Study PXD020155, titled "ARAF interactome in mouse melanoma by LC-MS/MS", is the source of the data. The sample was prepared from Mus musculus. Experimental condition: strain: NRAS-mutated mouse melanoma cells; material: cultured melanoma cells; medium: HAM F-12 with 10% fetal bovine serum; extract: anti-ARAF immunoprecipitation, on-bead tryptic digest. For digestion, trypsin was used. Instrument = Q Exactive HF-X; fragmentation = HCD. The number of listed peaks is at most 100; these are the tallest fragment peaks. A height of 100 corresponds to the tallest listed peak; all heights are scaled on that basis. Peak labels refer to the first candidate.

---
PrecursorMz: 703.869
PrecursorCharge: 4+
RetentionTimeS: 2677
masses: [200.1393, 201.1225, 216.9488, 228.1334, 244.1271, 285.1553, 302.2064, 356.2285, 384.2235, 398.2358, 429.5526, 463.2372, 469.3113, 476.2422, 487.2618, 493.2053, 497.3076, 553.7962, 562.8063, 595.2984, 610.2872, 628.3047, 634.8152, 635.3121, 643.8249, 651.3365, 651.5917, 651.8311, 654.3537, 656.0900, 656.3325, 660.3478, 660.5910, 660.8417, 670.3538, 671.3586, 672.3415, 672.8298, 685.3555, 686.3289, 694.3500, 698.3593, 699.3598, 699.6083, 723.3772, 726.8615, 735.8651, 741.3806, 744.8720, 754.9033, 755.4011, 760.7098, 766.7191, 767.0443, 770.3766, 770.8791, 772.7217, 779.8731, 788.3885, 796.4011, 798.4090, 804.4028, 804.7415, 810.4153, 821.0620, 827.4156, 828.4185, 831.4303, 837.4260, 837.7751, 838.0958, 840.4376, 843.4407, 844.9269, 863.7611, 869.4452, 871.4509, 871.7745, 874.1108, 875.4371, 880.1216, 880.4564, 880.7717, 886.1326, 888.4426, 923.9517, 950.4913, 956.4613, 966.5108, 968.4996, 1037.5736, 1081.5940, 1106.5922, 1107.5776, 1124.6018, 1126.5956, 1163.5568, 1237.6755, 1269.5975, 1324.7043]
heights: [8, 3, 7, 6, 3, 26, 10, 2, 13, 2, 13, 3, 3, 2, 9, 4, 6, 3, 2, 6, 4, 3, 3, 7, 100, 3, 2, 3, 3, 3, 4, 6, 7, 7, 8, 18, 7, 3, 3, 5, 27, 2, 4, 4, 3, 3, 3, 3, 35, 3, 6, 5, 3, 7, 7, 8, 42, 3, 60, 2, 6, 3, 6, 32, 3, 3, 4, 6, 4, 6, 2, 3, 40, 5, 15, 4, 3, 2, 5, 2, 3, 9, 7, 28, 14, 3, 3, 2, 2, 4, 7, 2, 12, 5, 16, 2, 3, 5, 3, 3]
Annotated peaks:
ion	m/z
internal VQ-CO	200.1393
internal SL	201.1225
internal VQ	228.1334
b3	285.1553
a4	356.2285
b4	384.2235
y12+++	429.5526
y13+++	463.2372
a5	469.3113
y9++	487.2618
b5	497.3076
b11-H2O++	553.7962
b11++	562.8063
y11++	595.2984
internal PRDTAS	628.3047
y12-H2O++	634.8152
y12-NH3++	635.3121
y12++	643.8249
b13-NH3++	654.3537
y13++	694.3500
prec-H2O++++	699.3598
prec-NH3++++	699.6083
y14-H2O++	735.8651
y14++	744.8720
b15-H2O++	754.9033
b15-NH3++	755.4011
y22+++	772.7217
y15-NH3++	779.8731
y15++	788.3885
y23+++	810.4153
y24+++	843.4407
y16++	844.9269
b26+++	880.1216
b26+++ 13C	880.4564
y25+++	886.1326
y17++	888.4426
b10	1037.5736
b11-H2O	1106.5922
b11-NH3	1107.5776
b11	1124.6018
Leading candidate: GVQVLPRDTASLSTTPSESPRAQATSR
Certainty: 0.99
Alternative assignments: none in contention
Formula: C116H198N38O43
Calculated mass: 2811.4475 Da
Explained intensity: 68%
Bond coverage: 13 of 26
Protein: Gephyrin (Gphn, Q8BUV3)
Position in protein: 252-278
Protein's organism: Mus musculus
Observed mass: 2811.447 Da
Order taken from the database: G1-V2, P6-A10, S17-E18, S19-S26